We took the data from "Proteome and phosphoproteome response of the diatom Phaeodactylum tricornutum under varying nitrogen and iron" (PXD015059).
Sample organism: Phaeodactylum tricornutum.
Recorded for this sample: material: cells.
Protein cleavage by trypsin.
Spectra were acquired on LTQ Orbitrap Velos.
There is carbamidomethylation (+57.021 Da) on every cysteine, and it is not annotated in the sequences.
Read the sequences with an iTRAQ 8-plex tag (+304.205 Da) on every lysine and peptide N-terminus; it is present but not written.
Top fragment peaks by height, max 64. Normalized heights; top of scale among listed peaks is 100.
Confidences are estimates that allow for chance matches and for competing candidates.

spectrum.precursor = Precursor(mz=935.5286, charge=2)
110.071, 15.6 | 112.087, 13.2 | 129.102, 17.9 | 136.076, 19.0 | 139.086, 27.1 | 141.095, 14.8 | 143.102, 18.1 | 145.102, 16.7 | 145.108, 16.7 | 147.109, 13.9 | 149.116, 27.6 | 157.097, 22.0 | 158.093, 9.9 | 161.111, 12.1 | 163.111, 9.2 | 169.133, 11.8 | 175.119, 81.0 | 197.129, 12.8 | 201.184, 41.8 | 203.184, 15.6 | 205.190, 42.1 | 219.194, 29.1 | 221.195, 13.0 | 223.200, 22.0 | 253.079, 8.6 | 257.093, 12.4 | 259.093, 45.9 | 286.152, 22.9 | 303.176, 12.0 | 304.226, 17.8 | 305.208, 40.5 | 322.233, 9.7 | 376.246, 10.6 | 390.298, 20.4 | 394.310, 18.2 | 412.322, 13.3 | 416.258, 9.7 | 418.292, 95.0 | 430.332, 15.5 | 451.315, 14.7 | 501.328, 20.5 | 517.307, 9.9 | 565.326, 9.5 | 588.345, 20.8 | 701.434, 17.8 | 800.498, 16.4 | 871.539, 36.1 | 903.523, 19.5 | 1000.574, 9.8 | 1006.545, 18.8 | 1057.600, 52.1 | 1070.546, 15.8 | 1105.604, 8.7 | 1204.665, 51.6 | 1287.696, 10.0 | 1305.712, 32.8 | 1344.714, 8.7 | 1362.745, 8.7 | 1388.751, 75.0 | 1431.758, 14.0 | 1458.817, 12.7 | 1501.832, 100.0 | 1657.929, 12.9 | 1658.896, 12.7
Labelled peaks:
m/z 418.292: b1
m/z 175.119: y1
m/z 1388.751: y13-64
m/z 1057.600: y10
m/z 1204.665: y11
m/z 871.539: y8
m/z 1305.712: y12
m/z 286.152: y2-17
m/z 588.345: y5
m/z 390.298: a1
m/z 903.523: p-64^2
m/z 1006.545: b7-64
m/z 701.434: y6
m/z 800.498: y7
m/z 1070.546: b7
m/z 112.087: imm R-17
m/z 303.176: y2
m/z 1287.696: y12-18
m/z 517.307: y4
m/z 158.093: y1-17
m/z 1000.574: y9
m/z 416.258: y3
m/z 565.326: b2
Candidate peptides:
* LM(+15.99)TFGEAVLATIQR (prob. 99%)
Modified residues: oxidation on M2 | Elemental formula: C76[13C]7H140N21[15N]O24S | Precursor mass error: +4.8 ppm | Bonds covered: 13 of 13 | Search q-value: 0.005 | Protein: Isocitrate lyase (PHATRDRAFT_51088, B7G518) | Location: 354-367 | Precursor neutral mass: 1869.043 Da | Termini: one end was not made by the enzyme